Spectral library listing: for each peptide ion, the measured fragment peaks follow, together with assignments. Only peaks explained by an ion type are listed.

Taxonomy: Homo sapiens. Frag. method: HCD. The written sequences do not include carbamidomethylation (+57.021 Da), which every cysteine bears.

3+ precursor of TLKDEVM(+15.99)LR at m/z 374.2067
- 778.377/49 "y6"
- 760.362/9 "y6-H2O"
- 714.380/40 "y6-CH4SO"
- 663.350/10 "y5"
- 645.336/9 "y5-H2O"
- 599.352/11 "y5-CH4SO"
- 587.305/27 "b5"
- 569.295/10 "b5-H2O"
- 534.306/11 "y4"
- 510.784/10 "y8²⁺+i"
- 510.278/9 "y8²⁺"
- 470.312/10 "y4-CH4SO"
- 453.740/47 "y7²⁺"
- 445.228/20 "y7-NH3²⁺"
- 444.734/9 "y7-H2O²⁺"
- 435.240/69 "y3"
- 421.741/24 "y7-CH4SO²⁺"
- 371.241/64 "y3-CH4SO"
- 352.874/10 "precursor-CH4SO³⁺"
- 288.203/46 "y2"
- 215.140/14 "b2"
- 187.145/100 "a2"
- 175.119/32 "y1"
Match confidence: 99%

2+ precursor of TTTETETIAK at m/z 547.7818
- 892.461/77 "y8"
- 791.417/16 "y7"
- 662.370/100 "y6"
- 561.323/17 "y5"
- 437.727/21 "y8-H2O²⁺"
- 432.281/13 "y4"
- 331.232/15 "y3"
- 231.096/14 "int. TE"
- 218.150/42 "y2"
- 213.087/11 "int. TE-H2O"
- 203.103/64 "b2"
- 185.092/39 "b2-H2O"
- 175.107/76 "a2"
- 147.113/14 "y1"
- 130.086/100 "y1-NH3"
- 129.102/14 "y1-H2O"
Match confidence: 99%

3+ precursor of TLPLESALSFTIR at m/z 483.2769
- 1136.632/5 "y10"
- 1023.548/22 "y9"
- 1005.529/5 "y9-H2O"
- 894.504/12 "y8"
- 736.435/19 "y6"
- 694.372/4 "b7-H2O"
- 623.349/100 "y5"
- 617.346/6 "y11²⁺"
- 605.341/5 "y5-H2O"
- 536.320/43 "y4"
- 498.256/10 "int. PLESA"
- 389.248/26 "y3"
- 340.187/27 "int. PLE"
- 288.203/4 "y2"
- 215.139/19 "b2"
- 211.144/24 "int. LP"
- 187.144/89 "a2"
- 183.149/30 "int. LP-CO"
- 175.118/11 "y1"
- 120.080/6 "Imm-F"
Match confidence: 99%

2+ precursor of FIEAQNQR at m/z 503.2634
- 858.449/7 "y7"
- 745.363/100 "y6"
- 727.351/7 "y6-H2O"
- 616.321/35 "y5"
- 545.283/10 "y4"
- 528.257/2 "y4-NH3"
- 417.223/8 "y3"
- 400.197/3 "y3-NH3"
- 390.204/4 "b3"
- 303.179/3 "y2"
- 286.154/2 "y2-NH3"
- 261.162/18 "b2"
- 243.135/2 "int. IE"
- 233.166/74 "a2"
- 215.141/2 "int. IE-CO"
- 175.120/5 "y1"
- 120.082/34 "Imm-F"
Match confidence: 99%

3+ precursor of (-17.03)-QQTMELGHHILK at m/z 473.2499
- 946.549/27 "y8"
- 817.504/27 "y7"
- 704.424/38 "y6"
- 589.822/68 "y10²⁺"
- 539.299/55 "y9²⁺"
- 464.773/56 "y8-H2O²⁺"
- 409.257/53 "y7²⁺"
- 352.714/31 "y6²⁺"
- 341.146/53 "b3"
- 260.197/30 "y2"
- 240.098/100 "b2"
- 233.096/36 "int. TM"
- 227.176/34 "int. IL"
- 212.103/45 "a2"
- 205.101/35 "int. TM-CO"
- 199.181/27 "int. IL-CO"
- 187.144/31 "y3²⁺"
- 147.113/82 "y1"
- 130.086/39 "y1-NH3"
- 129.103/74 "y1-H2O"
- 110.072/37 "Imm-H"
- 104.053/33 "Imm-M"
- 101.071/25 "Imm-Q"
Match confidence: 99%